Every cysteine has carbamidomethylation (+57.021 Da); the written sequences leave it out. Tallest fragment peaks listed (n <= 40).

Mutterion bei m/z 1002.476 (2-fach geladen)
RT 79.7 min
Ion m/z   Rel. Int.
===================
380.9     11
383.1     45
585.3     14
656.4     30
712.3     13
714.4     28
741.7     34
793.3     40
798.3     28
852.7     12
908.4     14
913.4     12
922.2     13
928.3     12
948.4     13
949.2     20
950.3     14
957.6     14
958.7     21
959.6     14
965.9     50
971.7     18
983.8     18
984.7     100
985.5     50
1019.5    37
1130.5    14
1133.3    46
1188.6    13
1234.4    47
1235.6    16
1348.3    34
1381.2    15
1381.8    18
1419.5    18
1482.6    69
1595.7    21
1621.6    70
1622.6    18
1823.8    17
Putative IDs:
- GFGFITFTNPEHASDAMR[Label:13C(6)], 0.99
Mods: a heavy SILAC label on R18 | Calculated monoisotopic mass: 2002.9303 Da | Explained intensity: 57% | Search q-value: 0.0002 | Source protein: RNA-binding protein 3 (Rbm3, O89086) | Protein positions: 48-65 | Neutral mass: 2002.937 Da | Residues whose order the peaks leave open: G1-F4, S14-D15, A16-M17
Ions assigned:
a4: 380.9
y3: 383.1
y5: 585.3
y6: 656.4
y13^2: 741.7
y7: 793.3
y14^2: 798.3
y8: 922.2
y9: 1019.5
y10: 1133.3
y11: 1234.4
y11+i: 1235.6
b12: 1348.3
y12: 1381.8
b13: 1419.5
y13: 1482.6
y14: 1595.7
b15: 1621.6
b15+i: 1622.6
b17: 1823.8

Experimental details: The biological material was derived from Mus musculus. Experimental condition: strain: TtT/GF; material: cultured cells; silac mix: vehicle (light) and TGFβ (heavy); fraction: fraction 8. The peptides come from proteins digested with trypsin. Instrument used: LTQ Orbitrap. Expect fragment mass errors of up to 0.5 m/z.